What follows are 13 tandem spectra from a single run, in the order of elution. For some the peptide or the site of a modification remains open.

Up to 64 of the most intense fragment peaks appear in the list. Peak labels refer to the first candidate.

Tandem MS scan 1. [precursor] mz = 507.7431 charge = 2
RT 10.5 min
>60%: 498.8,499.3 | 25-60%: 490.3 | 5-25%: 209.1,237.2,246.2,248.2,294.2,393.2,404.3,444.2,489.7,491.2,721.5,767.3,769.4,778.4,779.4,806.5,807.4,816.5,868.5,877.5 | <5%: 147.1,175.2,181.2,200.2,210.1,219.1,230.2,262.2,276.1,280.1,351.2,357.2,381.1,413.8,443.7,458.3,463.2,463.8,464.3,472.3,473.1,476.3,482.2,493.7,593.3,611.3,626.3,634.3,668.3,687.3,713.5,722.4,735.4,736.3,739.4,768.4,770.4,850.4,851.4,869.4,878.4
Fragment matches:
147.1	y1
209.1	a2
219.1	b2-H2O
230.2	y2-H2O
237.2	b2
248.2	y2
276.1	b3-H2O
294.2	b3
404.3	y4
458.3	y9^2+
482.2	b5
498.8	precursor-H2O^2+
593.3	b6-H2O
611.3	b6
634.3	y6
668.3	b7
721.5	y7
722.4	y7 M+1
739.4	a8
767.3	b8
778.4	y8
779.4	y8 M+1
850.4	b9-H2O
868.5	b9
869.4	b9 M+1
Candidate: (fo)-AHGSTEGVTK, 80%
Precursor neutral mass: 1013.472 Da

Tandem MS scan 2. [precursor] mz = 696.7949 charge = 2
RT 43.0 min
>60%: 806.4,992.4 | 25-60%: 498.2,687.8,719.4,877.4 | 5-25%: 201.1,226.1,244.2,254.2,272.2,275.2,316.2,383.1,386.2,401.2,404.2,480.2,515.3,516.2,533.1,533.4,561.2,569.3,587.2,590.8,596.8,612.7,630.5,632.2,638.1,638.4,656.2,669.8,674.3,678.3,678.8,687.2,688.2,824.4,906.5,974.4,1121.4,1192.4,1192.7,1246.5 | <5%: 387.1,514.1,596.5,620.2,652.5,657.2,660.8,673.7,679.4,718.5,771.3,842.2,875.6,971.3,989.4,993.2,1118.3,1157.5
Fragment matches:
201.1	b2
244.2	a3
254.2	b3-H2O
272.2	b3
275.2	y3
383.1	b4-H2O
386.2	y4-H2O
401.2	b4
404.2	y4
498.2	b5-H2O
515.3	y5-H2O
516.2	b5
533.4	y5
569.3	b6-H2O
587.2	b6
596.8	y11^2+
656.2	b7-H2O
674.3	b7
687.8	precursor-H2O^2+
719.4	y6
806.4	y7
877.4	y8
971.3	b9-H2O
974.4	y9-H2O
989.4	b9
992.4	y9
993.2	y9 M+1
1118.3	b10
1121.4	y10
1157.5	b11-H2O
1192.4	y11
1246.5	b12
Candidate: Q(deam)AAEDASWEEGAK, 99%
Cleavages seen: 10 of 12
Precursor neutral mass: 1391.575 Da
Residues the ladder does not order: Q1-A2, G11-A12

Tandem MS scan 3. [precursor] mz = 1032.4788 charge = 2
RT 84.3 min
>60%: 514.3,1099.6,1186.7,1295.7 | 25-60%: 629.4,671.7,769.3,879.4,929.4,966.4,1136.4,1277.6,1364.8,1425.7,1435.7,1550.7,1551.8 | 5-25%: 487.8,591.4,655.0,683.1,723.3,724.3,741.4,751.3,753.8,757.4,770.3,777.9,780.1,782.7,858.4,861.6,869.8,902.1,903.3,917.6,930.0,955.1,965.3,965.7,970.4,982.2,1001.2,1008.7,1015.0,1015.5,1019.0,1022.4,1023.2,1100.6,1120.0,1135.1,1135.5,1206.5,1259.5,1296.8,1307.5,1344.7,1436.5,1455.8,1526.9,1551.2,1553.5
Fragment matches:
514.3	y4
629.4	y5
751.3	b6-H2O
757.4	y6
769.3	b6
770.3	b6 M+1
858.4	y7
929.4	y8
965.3	b8
1022.4	b9
1099.6	y10
1100.6	y10 M+1
1135.5	b10
1206.5	b11
1295.7	y12
1296.8	y12 M+1
1307.5	b12
1435.7	b13
1436.5	b13 M+1
1455.8	y13
1550.7	b14
Candidate: C(pyrocam)HLNTC(cam)PVGIATQDPELR, 70%
Precursor neutral mass: 2062.943 Da

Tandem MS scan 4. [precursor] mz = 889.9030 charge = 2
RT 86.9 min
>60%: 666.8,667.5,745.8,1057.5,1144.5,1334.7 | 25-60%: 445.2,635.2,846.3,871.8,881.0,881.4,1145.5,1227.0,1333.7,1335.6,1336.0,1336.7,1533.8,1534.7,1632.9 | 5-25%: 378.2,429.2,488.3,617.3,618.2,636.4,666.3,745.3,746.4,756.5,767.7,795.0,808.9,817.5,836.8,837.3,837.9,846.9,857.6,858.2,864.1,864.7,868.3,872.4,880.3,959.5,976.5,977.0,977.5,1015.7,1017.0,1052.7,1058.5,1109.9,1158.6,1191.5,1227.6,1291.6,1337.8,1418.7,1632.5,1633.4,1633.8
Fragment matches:
488.3	y4 or b5
617.3	y5 or b6-H2O
635.2	b6
846.3	y7
881.0	precursor-H2O^2+
1057.5	y9
1058.5	y9 M+1
1144.5	y10
1145.5	y10 M+1
1291.6	y11 or b12
1533.8	b14
1534.7	b14 M+1
1632.9	b15
Candidate: EVSATFSPNDNELEVQ, 99%
Cleavages seen: 5 of 15
Precursor neutral mass: 1777.791 Da
Residues the ladder does not order: E1-F6, P8-N9, D10-E14

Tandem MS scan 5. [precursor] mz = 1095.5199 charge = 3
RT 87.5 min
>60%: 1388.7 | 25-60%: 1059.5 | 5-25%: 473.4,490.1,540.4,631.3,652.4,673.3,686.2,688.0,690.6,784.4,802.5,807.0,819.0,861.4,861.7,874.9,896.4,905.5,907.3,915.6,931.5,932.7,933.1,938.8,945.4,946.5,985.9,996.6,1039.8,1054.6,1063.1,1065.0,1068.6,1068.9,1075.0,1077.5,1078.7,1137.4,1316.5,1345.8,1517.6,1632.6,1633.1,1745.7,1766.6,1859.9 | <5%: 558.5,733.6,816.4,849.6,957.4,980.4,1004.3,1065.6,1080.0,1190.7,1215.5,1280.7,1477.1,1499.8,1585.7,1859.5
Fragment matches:
861.4	b6
896.4	y19^2+
931.5	b27^3+ or y20^2+
980.4	y21^2+
1059.5	b8-NH3
1190.7	b22^2+
1215.5	y13-NH3
1632.6	y17-NH3
Candidate: YIRIWEQSFTPAAAAAKM(ox)GAAQ(deam)GPDAAEGC(cam)K isolated at M+1, 40% / YIRIWEQ(deam)SFTPAAAAAKM(ox)GAAQGPDAAEGC(cam)K isolated at M+1, 5%
Precursor neutral mass: 3283.538 Da (M+1 peak)

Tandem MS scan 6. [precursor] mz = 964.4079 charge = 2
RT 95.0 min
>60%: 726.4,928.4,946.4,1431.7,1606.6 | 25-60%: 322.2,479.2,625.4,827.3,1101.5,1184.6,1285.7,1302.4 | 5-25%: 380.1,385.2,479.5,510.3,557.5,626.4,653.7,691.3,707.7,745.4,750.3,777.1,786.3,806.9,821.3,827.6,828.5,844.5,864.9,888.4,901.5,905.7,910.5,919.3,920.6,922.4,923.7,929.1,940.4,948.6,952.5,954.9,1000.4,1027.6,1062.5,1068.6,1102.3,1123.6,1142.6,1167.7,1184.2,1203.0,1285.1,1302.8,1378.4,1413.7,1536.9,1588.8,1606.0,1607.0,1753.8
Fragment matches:
322.2	y2
380.1	b4-H2O
479.2	b5-H2O
510.3	y4
625.4	y5
726.4	y6
786.3	b7
827.3	y7
864.9	y15^2+
901.5	b8
910.5	y8-H2O
928.4	y8
1000.4	b9
1027.6	y9
1101.5	b10
1142.6	y10
1184.6	b11-H2O
1285.7	b12-H2O
1302.4	y11
1431.7	y12
1588.8	b15-H2O
1606.6	b15
1753.8	b16
Candidate: (fo)-GNPTVEC(cam)DVTTTDGMFR, 90%
Cleavages seen: 12 of 16
Precursor neutral mass: 1926.801 Da
Residues the ladder does not order: G1-N2, P3-V5, G14-M15

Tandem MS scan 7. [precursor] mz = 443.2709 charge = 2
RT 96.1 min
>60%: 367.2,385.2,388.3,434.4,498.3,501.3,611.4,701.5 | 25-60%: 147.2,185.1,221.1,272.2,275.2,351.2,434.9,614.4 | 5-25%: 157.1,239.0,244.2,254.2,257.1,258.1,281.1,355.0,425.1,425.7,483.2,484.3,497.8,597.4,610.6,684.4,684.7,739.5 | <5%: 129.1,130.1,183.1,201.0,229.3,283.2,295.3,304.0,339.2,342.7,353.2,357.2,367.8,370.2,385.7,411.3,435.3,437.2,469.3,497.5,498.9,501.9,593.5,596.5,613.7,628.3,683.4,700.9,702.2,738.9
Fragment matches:
147.2	y1
157.1	a2
185.1	b2
244.2	a3
254.2	b3-H2O
257.1	y2-H2O
258.1	y2-NH3
272.2	b3
275.2	y2
351.2	y6^2+
370.2	y3-H2O
385.2	b4
388.3	y3
434.4	precursor-H2O^2+
484.3	y4-NH3
498.3	b5
501.3	y4
593.5	b6-H2O
597.4	y5-NH3
611.4	b6
614.4	y5
683.4	y6-H2O
684.4	y6-NH3
701.5	y6
739.5	b7
Candidate: (fo)-GVSLLLQK, 90%
Cleavages seen: 6 of 7
Precursor neutral mass: 884.527 Da
Residues the ladder does not order: G1-V2

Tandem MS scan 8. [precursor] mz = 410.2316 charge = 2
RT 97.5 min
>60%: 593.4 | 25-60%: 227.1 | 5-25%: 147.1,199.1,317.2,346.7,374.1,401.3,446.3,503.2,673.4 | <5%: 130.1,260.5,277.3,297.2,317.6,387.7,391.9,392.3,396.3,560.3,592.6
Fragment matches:
147.1	y1
199.1	a2
227.1	b2
317.2	y3
346.7	y6^2+
374.1	b3
401.3	precursor-H2O^2+
446.3	y4
503.2	b4
560.3	b5
593.4	y5
673.4	b6
Candidate: (fo)-VVFEGLK, 90%
Cleavages seen: 6 of 6
Precursor neutral mass: 818.449 Da
Residues the ladder does not order: none

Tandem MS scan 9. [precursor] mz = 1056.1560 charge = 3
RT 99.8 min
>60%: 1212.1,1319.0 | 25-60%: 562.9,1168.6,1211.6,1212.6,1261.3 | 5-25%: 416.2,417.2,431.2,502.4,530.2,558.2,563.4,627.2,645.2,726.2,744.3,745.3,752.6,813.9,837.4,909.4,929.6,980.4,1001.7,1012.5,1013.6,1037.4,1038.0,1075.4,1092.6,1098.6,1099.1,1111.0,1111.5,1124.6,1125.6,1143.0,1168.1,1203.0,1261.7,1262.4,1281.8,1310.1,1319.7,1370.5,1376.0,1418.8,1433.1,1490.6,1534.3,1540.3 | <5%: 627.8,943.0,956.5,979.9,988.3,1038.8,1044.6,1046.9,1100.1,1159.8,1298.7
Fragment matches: -
Candidate: none found
Precursor neutral mass: 3165.446 Da

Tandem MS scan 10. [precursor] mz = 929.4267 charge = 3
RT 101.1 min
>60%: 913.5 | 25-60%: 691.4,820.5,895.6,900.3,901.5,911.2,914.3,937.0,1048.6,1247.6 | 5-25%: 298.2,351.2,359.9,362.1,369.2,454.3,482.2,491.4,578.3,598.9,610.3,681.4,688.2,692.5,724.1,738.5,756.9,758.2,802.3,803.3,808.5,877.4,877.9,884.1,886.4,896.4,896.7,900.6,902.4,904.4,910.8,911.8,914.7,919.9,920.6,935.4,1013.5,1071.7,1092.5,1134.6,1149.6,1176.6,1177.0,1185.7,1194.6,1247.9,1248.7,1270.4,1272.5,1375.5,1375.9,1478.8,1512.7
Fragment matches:
491.4	y4-NH3
738.5	y6
877.4	b17-H2O^2+
886.4	b17^2+
895.6	b9-H2O
896.4	b9-H2O M+1
901.5	y7
902.4	y7 M+1
913.5	b9
914.3	b9 M+1
937.0	y16^2+
1071.7	y9
1185.7	y10
1272.5	b12
Candidate: IGLDINTGEPM(ox)DPC(cam)ANGIYDN(deam)YVVK isolated at M+1, 70% / IGLDINTGEPM(ox)DPC(cam)AN(deam)GIYDNYVVK isolated at M+1, 5%
Precursor neutral mass: 2785.258 Da (M+1 peak)

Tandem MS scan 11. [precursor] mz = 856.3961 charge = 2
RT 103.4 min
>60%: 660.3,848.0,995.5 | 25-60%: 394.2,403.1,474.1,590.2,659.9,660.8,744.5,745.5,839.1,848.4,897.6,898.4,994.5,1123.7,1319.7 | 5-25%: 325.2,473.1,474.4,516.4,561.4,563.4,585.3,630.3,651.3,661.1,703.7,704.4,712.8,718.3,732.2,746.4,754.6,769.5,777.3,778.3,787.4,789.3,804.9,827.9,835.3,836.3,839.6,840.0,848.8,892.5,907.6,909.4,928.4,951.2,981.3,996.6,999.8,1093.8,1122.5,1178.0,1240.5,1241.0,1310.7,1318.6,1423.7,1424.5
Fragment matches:
394.2	b3
403.1	y3
473.1	b4-H2O
516.4	y4
590.2	b5
630.3	y5
660.3	y11^2+
718.3	b6
744.5	y6
787.4	b7-H2O
907.6	y7
951.2	b8-NH3
994.5	y8
1122.5	y9
1318.6	y11
Candidate: (fo)-DYSPVQSYNNLLDR, 85%
Cleavages seen: 8 of 13
Precursor neutral mass: 1710.778 Da
Residues the ladder does not order: D1-S3, P4-V5, L12-R14

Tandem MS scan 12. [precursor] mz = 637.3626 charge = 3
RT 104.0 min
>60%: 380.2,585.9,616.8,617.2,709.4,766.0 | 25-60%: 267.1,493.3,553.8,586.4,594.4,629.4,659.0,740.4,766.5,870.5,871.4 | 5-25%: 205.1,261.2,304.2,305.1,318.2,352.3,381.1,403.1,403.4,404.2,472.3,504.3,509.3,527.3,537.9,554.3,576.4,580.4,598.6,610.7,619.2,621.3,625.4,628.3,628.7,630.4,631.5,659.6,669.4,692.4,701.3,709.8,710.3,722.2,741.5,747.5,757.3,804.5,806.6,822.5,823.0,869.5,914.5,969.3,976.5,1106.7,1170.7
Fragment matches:
267.1	b2
380.2	b3
381.1	b3 M+1
472.3	y4
493.3	b4
553.8	y9^2+
576.4	b5-H2O
594.4	b5
610.7	y10^2+
659.0	y11^2+
709.4	y12^2+
747.5	y6
766.0	y13^2+
804.5	b7
822.5	y14^2+
1106.7	y9
Candidate: (fo)-THLLTPIPYVFKPISR, 80%
Precursor neutral mass: 1909.066 Da

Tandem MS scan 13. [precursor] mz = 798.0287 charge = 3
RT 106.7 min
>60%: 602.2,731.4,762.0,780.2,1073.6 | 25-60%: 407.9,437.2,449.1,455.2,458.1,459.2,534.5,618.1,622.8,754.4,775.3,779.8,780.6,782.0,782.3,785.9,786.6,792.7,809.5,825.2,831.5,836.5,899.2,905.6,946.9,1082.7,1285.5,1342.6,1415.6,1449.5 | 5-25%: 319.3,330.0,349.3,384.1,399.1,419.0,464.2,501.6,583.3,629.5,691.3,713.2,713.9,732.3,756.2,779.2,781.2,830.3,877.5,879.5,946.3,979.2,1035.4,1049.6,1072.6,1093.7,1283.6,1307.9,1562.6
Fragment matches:
330.0	b3
459.2	b4-H2O
602.2	y6
731.4	y7
732.3	y7 M+1
754.4	b6
782.0	b14^2+
825.2	b7
830.3	y8
831.5	b15^2+
946.9	b17^2+
1415.6	b13
1562.6	b14
Candidate: DITFNYASTDTADFVQ(deam)TPTANV, 85%
Cleavages seen: 8 of 21
Precursor neutral mass: 2391.064 Da
Residues the ladder does not order: D1-T3, F4-Y6, S8-D13, P18-V22

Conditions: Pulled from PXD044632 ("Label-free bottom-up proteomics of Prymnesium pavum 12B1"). The sample material stems from Prymnesium parvum. The sample: strain: 12B1; material: lyophilized cell pellet; extract: tryptic peptides (urea/SDS lysate). The digestion used trypsin. For these measurements the instrument was Orbitrap Fusion and fragmentation was done by CID. Low-resolution MS/MS; allow 0.5 m/z on fragment masses.